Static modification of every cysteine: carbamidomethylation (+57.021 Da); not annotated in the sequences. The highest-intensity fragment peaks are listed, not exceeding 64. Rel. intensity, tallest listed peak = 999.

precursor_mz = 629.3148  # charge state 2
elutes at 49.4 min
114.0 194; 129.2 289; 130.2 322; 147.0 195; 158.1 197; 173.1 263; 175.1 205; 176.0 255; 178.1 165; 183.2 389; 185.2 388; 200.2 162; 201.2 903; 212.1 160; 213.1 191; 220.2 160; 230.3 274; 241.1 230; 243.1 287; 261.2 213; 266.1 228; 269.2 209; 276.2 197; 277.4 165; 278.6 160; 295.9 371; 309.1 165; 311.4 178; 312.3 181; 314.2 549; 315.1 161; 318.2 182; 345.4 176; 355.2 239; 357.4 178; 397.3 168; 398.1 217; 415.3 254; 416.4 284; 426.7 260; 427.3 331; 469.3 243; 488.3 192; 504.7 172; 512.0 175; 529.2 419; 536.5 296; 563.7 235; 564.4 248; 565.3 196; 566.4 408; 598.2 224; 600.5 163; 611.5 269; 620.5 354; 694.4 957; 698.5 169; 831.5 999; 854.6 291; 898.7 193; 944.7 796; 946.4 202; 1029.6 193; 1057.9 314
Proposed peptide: AEILHQFEDR
Match confidence: almost certain
Close rivals: none
Molecular formula: C55H84N16O18 | Calculated monoisotopic mass: 1256.6149 Da | Precursor mass error: +0.1 ppm | Bond coverage: 6 of 9 | Source protein: Lactate utilization protein C (lutC, Q9RT57) | Position in protein: 42-51 | Measured neutral mass: 1256.615 Da | Stretches of unproven order: A1-E2, F7-D9
Peak assignments: y6 = 831.5 | y5 = 694.4 | b2 = 201.2 | y7 = 944.7 | b3 = 314.2 | y4 = 566.4 | b2-H2O = 183.2 | precursor-H2O 2+ = 620.5 | b4 = 427.3 | y8 = 1057.9 | y6 2+ = 416.4 | a2 = 173.1 | b5 = 564.4 | y1 = 175.1 | y1-NH3 = 158.1

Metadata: Digestion: trypsin. Fragmented using HCD. Fragments were measured at unit resolution, so match them within 0.5 m/z.